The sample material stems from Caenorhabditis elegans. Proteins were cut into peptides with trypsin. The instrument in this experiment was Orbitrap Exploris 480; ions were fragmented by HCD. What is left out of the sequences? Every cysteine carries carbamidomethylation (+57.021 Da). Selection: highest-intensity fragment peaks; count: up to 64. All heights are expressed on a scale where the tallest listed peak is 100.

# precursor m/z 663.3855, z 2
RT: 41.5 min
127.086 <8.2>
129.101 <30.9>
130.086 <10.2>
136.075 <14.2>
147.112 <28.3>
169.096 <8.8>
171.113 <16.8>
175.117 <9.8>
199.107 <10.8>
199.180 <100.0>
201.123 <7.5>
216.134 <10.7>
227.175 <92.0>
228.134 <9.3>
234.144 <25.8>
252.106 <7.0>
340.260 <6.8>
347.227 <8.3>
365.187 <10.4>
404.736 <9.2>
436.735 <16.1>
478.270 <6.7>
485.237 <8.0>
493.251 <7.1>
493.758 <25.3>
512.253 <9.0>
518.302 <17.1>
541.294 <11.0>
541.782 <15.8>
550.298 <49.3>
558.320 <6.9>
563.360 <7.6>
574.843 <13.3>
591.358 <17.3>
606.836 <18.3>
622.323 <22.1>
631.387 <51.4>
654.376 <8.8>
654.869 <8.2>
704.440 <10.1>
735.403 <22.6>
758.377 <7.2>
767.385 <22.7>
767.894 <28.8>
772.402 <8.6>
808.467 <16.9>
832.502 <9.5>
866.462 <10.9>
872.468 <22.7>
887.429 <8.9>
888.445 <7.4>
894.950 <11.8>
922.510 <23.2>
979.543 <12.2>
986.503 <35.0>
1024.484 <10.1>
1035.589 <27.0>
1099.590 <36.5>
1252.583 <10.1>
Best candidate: IIINHIQM(ox)LSK [very strong]
Modifications: oxidation on M8
Molecular formula: C59H104N16O16S
Calculated mass: 1324.7537 Da
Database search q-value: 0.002
Protein's organism: Caenorhabditis elegans
Order not fixed by the main ion series: none
Peak annotations: 147.11 y1 +K; 234.14 y2 +S; 347.23 y3 +L; 622.32 y5 +QM(ox); 735.40 y6 +I; 872.47 y7 +H; 436.74 y7^2; 986.50 y8 +N; 493.76 y8^2; 1099.59 y9 +I; 550.30 y9^2; 606.84 y10^2 +I; 227.18 b2 +II; 340.26 b3 +I; 591.36 b5 +NH; 704.44 b6 +I; 832.50 b7 +Q; 979.54 b8 +M(ox); 129.10 y1-H2O; 130.09 y1-NH3; 216.13 y2-H2O; 558.32 y5-CH4SO; 808.47 y7-CH4SO; 404.74 y7-CH4SO^2; 922.51 y8-CH4SO; 485.24 y8-NH3^2; 1035.59 y9-CH4SO; 518.30 y9-CH4SO^2; 541.29 y9-H2O^2; 541.78 y9-NH3^2; 574.84 y10-CH4SO^2; 199.18 a2; 563.36 a5; 631.39 p-CH4SO^2; 654.38 p-H2O^2; 654.87 p-NH3^2; 201.12 internal-LS; 228.13 internal-IN; 252.11 internal-NH; 493.25 internal-NHIQ